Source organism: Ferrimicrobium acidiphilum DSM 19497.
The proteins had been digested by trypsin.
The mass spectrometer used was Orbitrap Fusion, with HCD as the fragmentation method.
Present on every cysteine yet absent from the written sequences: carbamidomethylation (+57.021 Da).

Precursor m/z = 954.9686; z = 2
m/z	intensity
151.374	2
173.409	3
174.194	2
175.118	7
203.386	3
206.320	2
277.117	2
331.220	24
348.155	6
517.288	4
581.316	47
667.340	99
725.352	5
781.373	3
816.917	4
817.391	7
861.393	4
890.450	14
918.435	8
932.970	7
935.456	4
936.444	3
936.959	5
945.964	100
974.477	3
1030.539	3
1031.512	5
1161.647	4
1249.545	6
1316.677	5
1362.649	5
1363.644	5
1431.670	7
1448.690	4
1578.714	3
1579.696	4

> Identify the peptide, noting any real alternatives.
EFAIDGDLLTTSEADRR, 0.99

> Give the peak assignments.
- y1, 175.12
- y2, 331.22
- y4, 517.29
- y8, 935.46
- y10++, 581.32
- y12++, 667.34
- y13, 1448.69
- y15++, 816.92
- y16++, 890.45
- b2, 277.12
- b3, 348.16
- b8, 861.39
- b9, 974.48
- b15, 1578.71
- y7-NH3, 817.39
- y8-NH3, 918.44
- y9-H2O, 1030.54
- y9-NH3, 1031.51
- y13-NH3, 1431.67
- precursor-H2O++, 945.96

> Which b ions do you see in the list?
b2, b3, b8, b9 and b15.

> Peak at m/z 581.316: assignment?
It is y10++ at m/z 581.316: the last 10 residues (LLTTSEADRR), charge 2+.